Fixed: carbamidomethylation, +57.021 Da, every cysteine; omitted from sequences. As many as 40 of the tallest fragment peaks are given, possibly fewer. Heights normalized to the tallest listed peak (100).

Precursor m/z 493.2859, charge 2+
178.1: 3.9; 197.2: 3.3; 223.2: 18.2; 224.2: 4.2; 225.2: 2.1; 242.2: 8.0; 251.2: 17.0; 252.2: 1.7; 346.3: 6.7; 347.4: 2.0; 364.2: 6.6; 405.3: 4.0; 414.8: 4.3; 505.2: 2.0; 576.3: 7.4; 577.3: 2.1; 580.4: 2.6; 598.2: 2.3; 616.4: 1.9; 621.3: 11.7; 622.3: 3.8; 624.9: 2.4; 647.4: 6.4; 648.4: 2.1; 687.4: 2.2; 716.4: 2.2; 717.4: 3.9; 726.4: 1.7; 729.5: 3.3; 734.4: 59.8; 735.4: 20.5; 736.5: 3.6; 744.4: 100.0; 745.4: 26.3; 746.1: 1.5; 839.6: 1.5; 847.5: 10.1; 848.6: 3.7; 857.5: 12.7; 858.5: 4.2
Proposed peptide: KLPAAEQTK
Probability correct: 99%
Alternatives: none in contention
Modifications: none; Calculated monoisotopic mass: 984.5604 Da; Intensity explained: 44%; Cleavages seen: 4 of 8; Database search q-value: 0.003; From protein: PLD phosphodiesterase domain-containing protein (Bd3603, Q6MHE6); Organism: Bdellovibrio bacteriovorus; Precursor neutral mass: 984.557 Da; Order not fixed by the main ion series: A5-K9
Assigned peaks:
178.1: 3.9 = unassigned; 197.2: 3.3 = unassigned; 223.2: 18.2 = unassigned; 224.2: 4.2 = unassigned; 225.2: 2.1 = unassigned; 242.2: 8.0 = b2; 251.2: 17.0 = unassigned; 252.2: 1.7 = unassigned; 346.3: 6.7 = unassigned; 347.4: 2.0 = unassigned; 364.2: 6.6 = unassigned; 405.3: 4.0 = unassigned; 414.8: 4.3 = unassigned; 505.2: 2.0 = unassigned; 576.3: 7.4 = y5; 577.3: 2.1 = y5 13C; 580.4: 2.6 = unassigned; 598.2: 2.3 = unassigned; 616.4: 1.9 = unassigned; 621.3: 11.7 = unassigned; 622.3: 3.8 = unassigned; 624.9: 2.4 = unassigned; 647.4: 6.4 = y6; 648.4: 2.1 = y6 13C; 687.4: 2.2 = unassigned; 716.4: 2.2 = unassigned; 717.4: 3.9 = unassigned; 726.4: 1.7 = y7-18; 729.5: 3.3 = unassigned; 734.4: 59.8 = unassigned; 735.4: 20.5 = unassigned; 736.5: 3.6 = unassigned; 744.4: 100.0 = y7; 745.4: 26.3 = y7 13C; 746.1: 1.5 = unassigned; 839.6: 1.5 = unassigned; 847.5: 10.1 = unassigned; 848.6: 3.7 = unassigned; 857.5: 12.7 = y8; 858.5: 4.2 = y8 13C

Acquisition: Sample details: organism: Bdellovibrio bacteriovorus; material: cells; extract: sucrose gradient top fraction (soluble cytosolic proteins); method: LTQ Orbitrap Velos, CID, 120 min stepped gradient. Digestion enzyme: trypsin. Ion dissociation was performed by CID. Expect fragment mass errors of up to 0.5 m/z.